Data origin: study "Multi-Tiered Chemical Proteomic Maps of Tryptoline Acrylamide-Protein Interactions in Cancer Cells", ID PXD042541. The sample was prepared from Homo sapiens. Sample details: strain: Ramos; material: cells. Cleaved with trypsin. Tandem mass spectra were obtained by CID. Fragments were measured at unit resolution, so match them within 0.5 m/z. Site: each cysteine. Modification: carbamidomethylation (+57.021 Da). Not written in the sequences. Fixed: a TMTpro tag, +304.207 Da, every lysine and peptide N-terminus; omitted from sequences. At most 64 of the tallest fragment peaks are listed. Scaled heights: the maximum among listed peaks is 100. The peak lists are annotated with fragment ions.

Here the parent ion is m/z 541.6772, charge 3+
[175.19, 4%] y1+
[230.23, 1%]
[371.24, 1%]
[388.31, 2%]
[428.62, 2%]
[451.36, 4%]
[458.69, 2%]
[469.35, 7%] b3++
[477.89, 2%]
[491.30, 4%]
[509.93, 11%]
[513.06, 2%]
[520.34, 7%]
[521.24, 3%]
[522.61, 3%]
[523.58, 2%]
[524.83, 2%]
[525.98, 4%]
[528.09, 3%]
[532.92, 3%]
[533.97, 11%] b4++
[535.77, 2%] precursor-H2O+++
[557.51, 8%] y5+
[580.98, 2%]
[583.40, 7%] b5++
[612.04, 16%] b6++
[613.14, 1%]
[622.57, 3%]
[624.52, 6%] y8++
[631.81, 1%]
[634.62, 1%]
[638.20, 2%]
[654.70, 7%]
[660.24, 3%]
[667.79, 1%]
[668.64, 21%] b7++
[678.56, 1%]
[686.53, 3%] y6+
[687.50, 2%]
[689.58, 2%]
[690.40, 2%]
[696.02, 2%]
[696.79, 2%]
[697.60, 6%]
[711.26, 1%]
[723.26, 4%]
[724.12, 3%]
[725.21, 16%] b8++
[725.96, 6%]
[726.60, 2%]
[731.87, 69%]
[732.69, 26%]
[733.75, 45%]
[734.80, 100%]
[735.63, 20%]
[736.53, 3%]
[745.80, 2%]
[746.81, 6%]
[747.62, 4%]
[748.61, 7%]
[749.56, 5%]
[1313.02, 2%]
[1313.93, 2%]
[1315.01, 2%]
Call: AKEEVGLLR
Confidence: very high, 99%
Alternatives: -
Modifications: only the fixed ones
Theoretical neutral mass: 1622.0012 Da
Precursor error: +5.3 ppm
Matched intensity: 20%
Bond coverage: 7 of 8
Protein's organism: Homo sapiens
Precursor neutral mass: 1622.010 Da
Stretches of unproven order: K2-E3